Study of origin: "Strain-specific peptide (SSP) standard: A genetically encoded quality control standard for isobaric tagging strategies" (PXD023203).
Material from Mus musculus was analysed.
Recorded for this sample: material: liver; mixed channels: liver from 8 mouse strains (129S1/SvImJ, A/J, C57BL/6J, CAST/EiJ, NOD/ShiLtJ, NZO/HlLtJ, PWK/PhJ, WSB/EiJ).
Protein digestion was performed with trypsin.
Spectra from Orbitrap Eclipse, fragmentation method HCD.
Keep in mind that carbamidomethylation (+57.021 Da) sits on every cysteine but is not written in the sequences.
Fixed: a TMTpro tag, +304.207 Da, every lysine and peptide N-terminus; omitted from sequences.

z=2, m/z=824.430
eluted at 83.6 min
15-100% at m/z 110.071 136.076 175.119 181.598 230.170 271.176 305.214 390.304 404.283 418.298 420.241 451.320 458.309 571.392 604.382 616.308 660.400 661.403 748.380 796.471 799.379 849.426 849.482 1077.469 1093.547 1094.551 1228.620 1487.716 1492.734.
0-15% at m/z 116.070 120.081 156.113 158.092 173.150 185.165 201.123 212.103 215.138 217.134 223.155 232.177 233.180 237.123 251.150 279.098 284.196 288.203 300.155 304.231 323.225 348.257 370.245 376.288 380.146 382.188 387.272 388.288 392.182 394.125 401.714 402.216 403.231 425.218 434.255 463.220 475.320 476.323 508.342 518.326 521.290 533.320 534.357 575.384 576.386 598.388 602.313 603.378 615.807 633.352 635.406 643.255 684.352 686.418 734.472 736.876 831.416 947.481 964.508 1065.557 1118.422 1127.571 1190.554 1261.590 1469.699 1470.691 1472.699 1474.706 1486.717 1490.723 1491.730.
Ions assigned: 175.119 -> y1 +R; 288.203 -> y2 +L; 387.272 -> y3 +V; 458.309 -> y4 +A; 571.392 -> y5 +I; 686.418 -> y6 +D; 849.482 -> y7 +Y; 964.508 -> y8 +D; 1127.571 -> y9 +Y; 1228.620 -> y10 +T; 420.241 -> b1 +D; 521.290 -> b2 +T; 684.352 -> b3 +Y; 799.379 -> b4 +D; 1077.469 -> b6 +YD; 1190.554 -> b7 +I; 1261.590 -> b8 +A; 158.092 -> y1-NH3; 271.176 -> y2-NH3; 370.245 -> y3-NH3; 947.481 -> y8-NH3; 284.196 -> internal IAV; 300.155 -> internal DIA; 380.146 -> internal TYD; 392.182 -> internal YDI; 394.125 -> internal DYD; 463.220 -> internal YDIA; 136.076 -> imm Y; 305.214 -> cleaved tag
Putative peptide: DTYDYDIAVLR (confidence 0.99)
Calculated monoisotopic mass: 1646.8476 Da
Intensity explained: 35%
Bonds covered: 10 of 10
Source protein: Coagulation factor X (F10, O88947)